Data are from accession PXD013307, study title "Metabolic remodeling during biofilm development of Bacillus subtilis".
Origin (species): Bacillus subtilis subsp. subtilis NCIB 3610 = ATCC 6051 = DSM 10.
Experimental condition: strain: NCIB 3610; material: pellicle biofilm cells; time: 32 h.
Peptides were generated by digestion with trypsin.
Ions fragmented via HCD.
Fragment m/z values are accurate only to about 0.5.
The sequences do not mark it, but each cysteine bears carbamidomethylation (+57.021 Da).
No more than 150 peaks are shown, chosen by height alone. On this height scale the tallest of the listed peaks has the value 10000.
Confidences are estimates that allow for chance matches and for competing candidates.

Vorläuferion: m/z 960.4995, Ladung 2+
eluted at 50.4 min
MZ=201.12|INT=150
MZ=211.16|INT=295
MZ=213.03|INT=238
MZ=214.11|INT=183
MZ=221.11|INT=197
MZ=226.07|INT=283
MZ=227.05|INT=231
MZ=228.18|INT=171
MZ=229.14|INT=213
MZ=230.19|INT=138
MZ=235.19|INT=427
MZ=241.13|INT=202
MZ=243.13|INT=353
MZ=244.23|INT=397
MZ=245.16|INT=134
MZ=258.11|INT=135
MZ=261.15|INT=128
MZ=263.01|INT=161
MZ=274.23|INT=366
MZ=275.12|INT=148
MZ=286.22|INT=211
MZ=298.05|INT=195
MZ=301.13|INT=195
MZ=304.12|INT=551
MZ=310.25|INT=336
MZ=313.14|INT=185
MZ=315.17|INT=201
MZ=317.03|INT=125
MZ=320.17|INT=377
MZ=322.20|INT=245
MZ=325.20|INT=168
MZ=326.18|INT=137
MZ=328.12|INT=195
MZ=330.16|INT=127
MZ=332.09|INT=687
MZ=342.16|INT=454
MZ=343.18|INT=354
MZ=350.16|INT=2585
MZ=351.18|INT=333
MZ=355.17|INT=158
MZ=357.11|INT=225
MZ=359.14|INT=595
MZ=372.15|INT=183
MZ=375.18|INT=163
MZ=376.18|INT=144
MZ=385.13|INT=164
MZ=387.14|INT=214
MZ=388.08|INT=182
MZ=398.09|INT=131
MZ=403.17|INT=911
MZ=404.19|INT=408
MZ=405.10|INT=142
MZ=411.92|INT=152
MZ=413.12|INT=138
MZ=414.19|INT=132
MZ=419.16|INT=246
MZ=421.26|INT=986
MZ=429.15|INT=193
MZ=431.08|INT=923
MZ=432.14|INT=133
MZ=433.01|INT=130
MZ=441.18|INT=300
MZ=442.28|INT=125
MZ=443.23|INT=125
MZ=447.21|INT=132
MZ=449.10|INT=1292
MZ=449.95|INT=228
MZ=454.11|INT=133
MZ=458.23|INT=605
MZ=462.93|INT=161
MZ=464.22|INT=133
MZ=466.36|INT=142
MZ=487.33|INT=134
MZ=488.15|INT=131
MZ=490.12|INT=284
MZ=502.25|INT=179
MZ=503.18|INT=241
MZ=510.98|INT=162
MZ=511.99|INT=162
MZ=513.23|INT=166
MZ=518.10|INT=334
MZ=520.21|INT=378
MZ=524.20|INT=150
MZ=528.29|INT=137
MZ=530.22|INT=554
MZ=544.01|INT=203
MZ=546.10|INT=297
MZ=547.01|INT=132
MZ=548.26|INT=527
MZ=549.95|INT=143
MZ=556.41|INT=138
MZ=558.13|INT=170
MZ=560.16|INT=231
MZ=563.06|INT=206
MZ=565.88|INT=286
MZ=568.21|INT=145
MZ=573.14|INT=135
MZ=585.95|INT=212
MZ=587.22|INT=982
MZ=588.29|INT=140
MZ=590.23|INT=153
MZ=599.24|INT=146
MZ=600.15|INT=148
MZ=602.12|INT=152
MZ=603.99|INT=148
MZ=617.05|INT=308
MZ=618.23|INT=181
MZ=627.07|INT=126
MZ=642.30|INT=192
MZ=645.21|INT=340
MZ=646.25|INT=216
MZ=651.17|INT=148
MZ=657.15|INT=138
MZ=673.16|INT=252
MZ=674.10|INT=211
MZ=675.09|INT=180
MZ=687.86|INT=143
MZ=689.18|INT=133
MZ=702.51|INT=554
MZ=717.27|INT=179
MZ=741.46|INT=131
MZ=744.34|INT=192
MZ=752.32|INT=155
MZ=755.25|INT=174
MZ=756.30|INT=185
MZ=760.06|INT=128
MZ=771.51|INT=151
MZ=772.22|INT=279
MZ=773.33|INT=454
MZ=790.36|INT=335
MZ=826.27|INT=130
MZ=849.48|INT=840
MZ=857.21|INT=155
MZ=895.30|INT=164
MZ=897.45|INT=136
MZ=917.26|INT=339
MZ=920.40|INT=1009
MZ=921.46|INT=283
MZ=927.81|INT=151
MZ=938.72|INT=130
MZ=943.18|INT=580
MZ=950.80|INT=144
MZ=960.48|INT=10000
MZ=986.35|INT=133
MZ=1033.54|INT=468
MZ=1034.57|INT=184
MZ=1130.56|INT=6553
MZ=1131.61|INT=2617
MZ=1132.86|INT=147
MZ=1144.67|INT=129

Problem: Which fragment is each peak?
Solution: y2 +VR at 274.23 | y3 +I at 387.14 | y4 +A at 458.23 | y5 +E at 587.22 | y6 +D at 702.51 | y7 +F at 849.48 | y8 +A at 920.40 | y9 +I at 1033.54 | y10 +P at 1130.56 | b3 +EGY at 350.16 | b4 +V at 449.10 | b5 +V at 548.26 | b7 +NQ at 790.36 | b3-H2O at 332.09 | b4-H2O at 431.08 | b5-H2O at 530.22 | b6-NH3 at 645.21 | b7-NH3 at 773.33 | a4 at 421.26 | b3 iso1 at 351.18 | b4-H2O iso1 at 432.14 | b4 iso1 at 449.95 | y5 iso1 at 588.29 | y8 iso1 at 921.46 | y9 iso1 at 1034.57 | y10 iso1 at 1131.61

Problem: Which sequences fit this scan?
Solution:
  EGYVVNQPIAFDEAIVR	0.99